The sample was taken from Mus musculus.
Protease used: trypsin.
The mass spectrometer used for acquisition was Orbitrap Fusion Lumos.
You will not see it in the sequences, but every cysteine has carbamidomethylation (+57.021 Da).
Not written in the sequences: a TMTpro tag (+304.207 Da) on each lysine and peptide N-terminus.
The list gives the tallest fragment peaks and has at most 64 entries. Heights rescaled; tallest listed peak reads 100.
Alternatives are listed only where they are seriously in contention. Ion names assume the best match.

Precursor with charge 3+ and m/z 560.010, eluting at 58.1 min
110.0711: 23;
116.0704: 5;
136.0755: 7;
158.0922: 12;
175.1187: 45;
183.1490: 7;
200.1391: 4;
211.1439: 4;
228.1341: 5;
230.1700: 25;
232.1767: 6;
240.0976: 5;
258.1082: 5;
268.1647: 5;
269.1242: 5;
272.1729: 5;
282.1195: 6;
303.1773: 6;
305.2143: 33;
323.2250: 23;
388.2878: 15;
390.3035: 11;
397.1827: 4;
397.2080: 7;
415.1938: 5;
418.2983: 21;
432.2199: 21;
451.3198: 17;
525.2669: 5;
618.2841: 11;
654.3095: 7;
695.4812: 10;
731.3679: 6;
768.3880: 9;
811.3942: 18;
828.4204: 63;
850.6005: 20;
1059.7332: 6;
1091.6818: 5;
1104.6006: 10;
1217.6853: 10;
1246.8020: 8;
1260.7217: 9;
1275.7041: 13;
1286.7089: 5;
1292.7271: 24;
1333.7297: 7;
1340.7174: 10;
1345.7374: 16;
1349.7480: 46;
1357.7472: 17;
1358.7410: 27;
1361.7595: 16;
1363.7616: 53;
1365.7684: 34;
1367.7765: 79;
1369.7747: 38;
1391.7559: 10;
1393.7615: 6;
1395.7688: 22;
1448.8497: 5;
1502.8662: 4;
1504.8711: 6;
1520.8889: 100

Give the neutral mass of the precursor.
Neutral mass: 1677.008 Da; formula: (m/z − 1.00728) × 3.

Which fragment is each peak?
175.1187: y1+
432.2199: y3+
618.2841: y5+
731.3679: y6+
828.4204: y7+
1260.7217: y8+
418.2983: b1+
850.6005: b2+
1246.8020: b6+
158.0922: y1-NH3+
415.1938: y3-NH3+
811.3942: y7-NH3+
390.3035: a1+
268.1647: int(PLG)
397.2080: int(PLGE)
525.2669: int(PLGEQ)
654.3095: int(PLGEQE)
305.2143: cleaved tag

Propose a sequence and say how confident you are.
LKPLGEQER (confidence 0.99)

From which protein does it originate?
Thimet oligopeptidase (Thop1, Q8C1A5), residues 302 to 310.